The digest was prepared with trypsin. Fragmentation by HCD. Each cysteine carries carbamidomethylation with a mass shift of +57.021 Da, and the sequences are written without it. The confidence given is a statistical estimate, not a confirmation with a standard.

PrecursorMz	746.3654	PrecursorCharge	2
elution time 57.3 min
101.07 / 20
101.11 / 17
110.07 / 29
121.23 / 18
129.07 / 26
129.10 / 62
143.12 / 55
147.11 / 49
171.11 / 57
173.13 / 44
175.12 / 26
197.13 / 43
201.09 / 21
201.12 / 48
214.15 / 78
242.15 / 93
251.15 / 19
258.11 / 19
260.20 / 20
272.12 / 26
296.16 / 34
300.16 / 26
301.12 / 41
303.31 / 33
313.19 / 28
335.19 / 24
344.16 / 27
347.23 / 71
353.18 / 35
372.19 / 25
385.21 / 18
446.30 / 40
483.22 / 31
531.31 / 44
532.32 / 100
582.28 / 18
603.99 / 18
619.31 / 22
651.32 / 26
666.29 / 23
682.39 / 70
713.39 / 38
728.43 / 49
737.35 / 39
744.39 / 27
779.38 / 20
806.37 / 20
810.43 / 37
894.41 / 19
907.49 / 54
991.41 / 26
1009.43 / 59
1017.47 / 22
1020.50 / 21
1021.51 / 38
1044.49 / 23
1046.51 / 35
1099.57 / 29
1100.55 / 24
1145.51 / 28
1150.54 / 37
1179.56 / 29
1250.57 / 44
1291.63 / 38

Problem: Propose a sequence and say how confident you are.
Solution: QLAGIDDQGHLHTS
Match confidence: 99%
Alternatives: none

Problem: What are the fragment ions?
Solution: 344.16 (y3), 651.32 (y6), 779.38 (y7), 894.41 (y8), 1009.43 (y9), 1179.56 (y11), 1250.57 (y12), 242.15 (b2), 313.19 (b3), 991.41 (y9-H2O), 296.16 (b3-NH3), 353.18 (b4-NH3), 1017.47 (b10-H2O), 101.07 (a1), 214.15 (a2), 737.35 (parent-H2O^2), 301.12 (int. DQG), 110.07 (imm(H))

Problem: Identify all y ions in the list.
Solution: y3, y6, y7, y8, y9, y11 and y12.

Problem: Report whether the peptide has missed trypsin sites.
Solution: No, none.